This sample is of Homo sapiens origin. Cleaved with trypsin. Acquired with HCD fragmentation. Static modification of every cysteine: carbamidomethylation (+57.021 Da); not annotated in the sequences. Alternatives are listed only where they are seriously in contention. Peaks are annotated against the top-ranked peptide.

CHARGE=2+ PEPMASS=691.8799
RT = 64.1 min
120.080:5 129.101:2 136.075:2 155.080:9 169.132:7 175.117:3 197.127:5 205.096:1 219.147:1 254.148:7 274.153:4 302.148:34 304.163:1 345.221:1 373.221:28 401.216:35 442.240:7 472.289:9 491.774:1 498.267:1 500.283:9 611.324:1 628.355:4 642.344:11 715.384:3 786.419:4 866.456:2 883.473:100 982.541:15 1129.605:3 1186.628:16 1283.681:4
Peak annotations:
175.117 y1
345.221 y3
628.355 y5
715.384 y6
786.419 y7
883.473 y8
442.240 y8^2
982.541 y9
491.774 y9^2
1129.605 y10
1186.628 y11
1283.681 y12
642.344 y12^2
197.127 b2
254.148 b3
401.216 b4
500.283 b5
611.324 y5-NH3
169.132 a2
373.221 a4
472.289 a5
155.080 int. PG
205.096 int. GF
302.148 int. PGF
304.163 int. GFV
498.267 int. PGFVP
120.080 F immonium
Potential peptides:
#1 VPGFVPASPWGLR (confidence 99%)
Elemental formula: C67H99N17O15; Calculated monoisotopic mass: 1381.7507 Da; Intensity explained: 97%; Organism: Homo sapiens; Observed mass: 1381.745 Da; Residues whose order the peaks leave open: P9-W10, G11-L12